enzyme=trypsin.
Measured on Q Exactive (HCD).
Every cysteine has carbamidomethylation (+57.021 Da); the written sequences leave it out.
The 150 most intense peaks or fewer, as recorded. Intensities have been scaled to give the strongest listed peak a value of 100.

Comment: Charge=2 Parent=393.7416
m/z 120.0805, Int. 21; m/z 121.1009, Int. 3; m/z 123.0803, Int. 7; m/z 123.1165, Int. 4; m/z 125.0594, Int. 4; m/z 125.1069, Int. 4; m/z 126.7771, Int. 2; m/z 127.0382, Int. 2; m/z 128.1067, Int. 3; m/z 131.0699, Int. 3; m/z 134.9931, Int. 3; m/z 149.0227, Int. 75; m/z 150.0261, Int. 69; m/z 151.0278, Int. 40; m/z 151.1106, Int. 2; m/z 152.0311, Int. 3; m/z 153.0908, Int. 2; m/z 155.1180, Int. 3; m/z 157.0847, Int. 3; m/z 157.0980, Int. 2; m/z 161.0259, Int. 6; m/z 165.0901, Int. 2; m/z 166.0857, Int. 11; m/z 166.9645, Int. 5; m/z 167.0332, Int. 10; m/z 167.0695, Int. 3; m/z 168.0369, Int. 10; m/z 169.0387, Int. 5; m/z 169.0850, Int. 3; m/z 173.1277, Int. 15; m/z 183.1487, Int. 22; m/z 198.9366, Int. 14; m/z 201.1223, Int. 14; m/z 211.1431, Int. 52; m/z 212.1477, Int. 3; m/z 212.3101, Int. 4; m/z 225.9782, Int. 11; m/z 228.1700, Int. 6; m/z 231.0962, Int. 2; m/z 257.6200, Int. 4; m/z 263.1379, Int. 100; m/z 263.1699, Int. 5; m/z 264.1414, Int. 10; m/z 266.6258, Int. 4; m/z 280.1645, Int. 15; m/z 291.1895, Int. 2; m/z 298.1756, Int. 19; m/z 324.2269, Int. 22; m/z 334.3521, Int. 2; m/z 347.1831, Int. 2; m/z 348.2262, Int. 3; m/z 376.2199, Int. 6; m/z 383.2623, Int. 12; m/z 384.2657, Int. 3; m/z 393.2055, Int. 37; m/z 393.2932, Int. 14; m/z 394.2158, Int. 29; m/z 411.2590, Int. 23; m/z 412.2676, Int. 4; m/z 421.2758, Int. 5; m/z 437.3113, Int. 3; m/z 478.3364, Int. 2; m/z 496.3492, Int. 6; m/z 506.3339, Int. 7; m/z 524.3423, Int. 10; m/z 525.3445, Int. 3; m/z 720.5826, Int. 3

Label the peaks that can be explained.
166.0857 (y1), 263.1379 (y2), 376.2199 (y3), 201.1223 (b2), 298.1756 (b3), 411.2590 (b4), 524.3423 (b5), 280.1645 (b3-H2O), 506.3339 (b5-H2O), 173.1277 (a2), 383.2623 (a4), 496.3492 (a5), 183.1487 (internal-PL-CO), 211.1431 (internal-PL), 324.2269 (internal-PLL), 421.2758 (internal-PLLP), 120.0805 (imm(F)), 212.1477 (internal-PL iso1), 264.1414 (y2 iso1), 384.2657 (a4 iso1), 525.3445 (b5 iso1)

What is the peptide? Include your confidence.
  LSPLLPF - 0.95

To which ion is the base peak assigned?
The ion observed at m/z 263.1379 is y2. It represents the last 2 residues (PF), charge 1+.

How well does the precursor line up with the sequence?
Error -0.1 ppm vs. calculated m/z 393.7416.

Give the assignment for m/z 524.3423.
The m/z 524.3423 peak is b5, meaning the first 5 residues (LSPLL), charge 1+.

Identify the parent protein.
VTT domain-containing protein (AN1_LOCUS2426, A0A654EHA0), residues 243 to 249 (shared; other genes: 3).